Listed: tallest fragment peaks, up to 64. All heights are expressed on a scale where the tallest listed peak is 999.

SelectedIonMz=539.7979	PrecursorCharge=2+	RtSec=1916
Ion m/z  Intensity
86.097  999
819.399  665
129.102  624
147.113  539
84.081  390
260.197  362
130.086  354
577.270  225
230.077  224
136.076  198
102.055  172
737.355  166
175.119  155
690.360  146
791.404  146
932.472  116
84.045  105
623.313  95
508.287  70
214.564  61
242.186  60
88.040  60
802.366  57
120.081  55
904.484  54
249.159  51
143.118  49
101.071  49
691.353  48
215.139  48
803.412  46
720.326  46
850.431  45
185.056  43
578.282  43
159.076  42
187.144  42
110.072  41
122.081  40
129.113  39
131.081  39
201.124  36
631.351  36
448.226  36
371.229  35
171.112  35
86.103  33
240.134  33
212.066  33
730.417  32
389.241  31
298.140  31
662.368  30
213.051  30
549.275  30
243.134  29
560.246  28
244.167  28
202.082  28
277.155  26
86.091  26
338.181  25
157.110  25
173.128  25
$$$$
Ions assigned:
147.11,y1 +K
260.20,y2 +I
389.24,y3 +E
448.23,b3 +RYQ
577.27,b4 +E
690.36,b5 +I
819.40,b6 +E
932.47,b7 +I
129.10,y1-H2O
130.09,y1-NH3
242.19,y2-H2O
371.23,y3-H2O
904.48,y7-H2O
560.25,b4-NH3
802.37,b6-NH3
129.11,a1
549.28,a4
791.40,a6
215.14,int(EI-CO)
243.13,int(EI)
84.05,immonium E-H2O
84.08,immonium K-NH3
86.10,immonium L/I
101.07,immonium Q
102.06,immonium E
136.08,immonium Y
Best candidate: RYQEIEIK (weak, 50%); else RYQELEIK (weak, 50%)
Neutral mass: 1077.581 Da

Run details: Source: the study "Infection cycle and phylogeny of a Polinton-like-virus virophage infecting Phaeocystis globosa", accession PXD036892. Recorded for this sample: method: Q Exactive HF. For digestion, trypsin was used. The method of fragmentation was HCD.